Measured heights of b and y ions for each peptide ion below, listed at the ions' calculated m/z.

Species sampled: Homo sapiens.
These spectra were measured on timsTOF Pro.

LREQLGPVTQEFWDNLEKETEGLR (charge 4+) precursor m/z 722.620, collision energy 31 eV
270.192: 340 = b2
397.730: 999 = b7++
399.235: 386 = b3
447.264: 530 = b8++
474.267: 438 = y4
497.788: 299 = b9++
527.294: 438 = b4
626.338: 376 = b11++
640.378: 484 = b5
697.399: 530 = b6
704.357: 283 = y6
818.902: 463 = y13++
832.452: 288 = y7
883.423: 376 = y14++
893.520: 494 = b8
907.447: 283 = b15++
947.453: 407 = y15++
961.495: 103 = y8
994.568: 319 = b9
997.976: 556 = y16++
1047.510: 402 = y17++
1096.037: 572 = y18++
1122.627: 376 = b10
1188.622: 335 = y10
1251.669: 293 = b11
1303.649: 355 = y11
1489.728: 211 = y12

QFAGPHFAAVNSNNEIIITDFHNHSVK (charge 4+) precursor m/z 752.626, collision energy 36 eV
333.213: 382 = y3
347.171: 496 = b3
393.190: 897 = b7++
404.193: 630 = b4
464.227: 815 = b9++
470.272: 477 = y4
542.762: 884 = y9++
584.315: 407 = y5
599.304: 853 = y10++
638.305: 566 = b6
655.846: 999 = y11++
712.388: 420 = y12++
721.374: 528 = y6
728.342: 337 = b14++
776.910: 140 = y13++
792.863: 694 = b15++
833.931: 503 = y14++
856.410: 611 = b8
868.442: 604 = y7
890.952: 509 = y15++
927.447: 293 = b9
934.469: 725 = y16++
983.469: 286 = y8
991.490: 681 = y17++
1026.516: 465 = b10
1076.543: 763 = y19++
1084.517: 426 = y9
1112.061: 579 = y20++
1185.595: 643 = y21++
1197.601: 445 = y10
1310.685: 535 = y11
1423.769: 305 = y12

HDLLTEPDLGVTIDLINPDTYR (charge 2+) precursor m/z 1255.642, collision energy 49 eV
439.230: 999 = y3
479.261: 653 = b4
709.352: 377 = b6
921.431: 653 = b8
991.521: 530 = y8
1034.515: 630 = b9
1106.548: 146 = y9

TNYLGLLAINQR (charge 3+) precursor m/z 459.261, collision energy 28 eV
216.098: 303 = b2
303.178: 203 = y2
379.161: 519 = b3
417.220: 722 = y3
492.245: 333 = b4
530.305: 999 = y4
549.267: 402 = b5
601.342: 329 = y5
662.351: 342 = b6
714.426: 303 = y6
827.510: 190 = y7
884.531: 394 = y8

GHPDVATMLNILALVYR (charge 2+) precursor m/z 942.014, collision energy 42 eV
338.182: 786 = y2
437.251: 560 = y3
506.236: 835 = b5
550.335: 999 = y4
577.273: 670 = b6
621.372: 707 = y5
678.321: 171 = b7
734.456: 61 = y6
847.540: 256 = y7
922.445: 457 = b9
961.583: 536 = y8
1074.667: 481 = y9
1149.572: 317 = b11
1205.708: 55 = y10
1306.755: 542 = y11
1333.693: 530 = b13
1377.792: 451 = y12
1446.777: 317 = b14
1545.846: 231 = b15
1591.888: 426 = y14
1688.940: 244 = y15

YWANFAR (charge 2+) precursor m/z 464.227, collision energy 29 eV
350.150: 171 = b2
393.224: 191 = y3
507.267: 171 = y4
535.230: 158 = b4
578.305: 999 = y5
764.384: 650 = y6

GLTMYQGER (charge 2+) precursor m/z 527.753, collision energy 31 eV
304.162: 270 = y2
361.183: 309 = y3
403.201: 255 = b4
489.242: 803 = y4
566.264: 156 = b5
652.305: 999 = y5
783.345: 741 = y6
884.393: 457 = y7

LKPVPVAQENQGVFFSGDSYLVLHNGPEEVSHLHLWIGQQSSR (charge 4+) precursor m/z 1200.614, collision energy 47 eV
606.318: 999 = y10++
631.349: 609 = b12++
662.322: 616 = y6
774.905: 342 = y13++
962.567: 513 = b9
1074.569: 260 = y9
1087.541: 848 = y19++
1156.070: 493 = y20++
1211.628: 62 = y10
1212.612: 609 = y21++
1245.157: 876 = b23++
1261.690: 198 = b12
1262.146: 144 = y22++

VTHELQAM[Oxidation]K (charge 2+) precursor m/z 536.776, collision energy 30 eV
467.225: 999 = b4
493.244: 867 = y4
580.309: 686 = b5
606.328: 674 = y5
708.367: 963 = b6
735.371: 782 = y6
872.429: 554 = y7

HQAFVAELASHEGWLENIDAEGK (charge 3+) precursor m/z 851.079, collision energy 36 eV
266.125: 479 = b2
484.230: 487 = b4
519.241: 306 = y5
583.299: 180 = b5
596.299: 554 = b11++
632.325: 399 = y6
660.820: 999 = b12++
689.331: 428 = b13++
746.368: 374 = y7
749.352: 273 = y13++
782.371: 428 = b14++
783.378: 298 = b7
838.913: 340 = b15++
875.411: 470 = y8
884.929: 634 = y16++
896.462: 621 = b8
903.434: 416 = b16++
967.500: 210 = b9
984.969: 348 = y18++
988.495: 353 = y9
1034.503: 365 = y19++
1054.532: 248 = b10
1074.511: 424 = b19++
1108.037: 281 = y20++
1110.029: 462 = b20++
1143.556: 285 = y21++
1203.062: 260 = b22++
1207.585: 168 = y22++
1231.595: 243 = y11

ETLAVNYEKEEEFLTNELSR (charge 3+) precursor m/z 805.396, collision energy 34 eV
262.151: 250 = y2
344.182: 370 = b3
375.235: 482 = y3
415.219: 168 = b4
416.730: 521 = y7++
504.278: 224 = y4
514.287: 413 = b5
618.321: 194 = y5
628.330: 319 = b6
653.812: 577 = b11++
718.333: 319 = b12++
719.368: 999 = y6
791.393: 138 = b7
791.867: 542 = b13++
812.397: 448 = y13++
832.452: 245 = y7
893.928: 766 = y14++
950.950: 512 = y15++
979.521: 228 = y8
1000.484: 762 = y16++
1020.476: 353 = b17++
1036.003: 392 = y17++
1092.545: 383 = y18++
1108.563: 301 = y9
1177.573: 207 = b10
1237.606: 164 = y10
1306.616: 198 = b11
1366.649: 344 = y11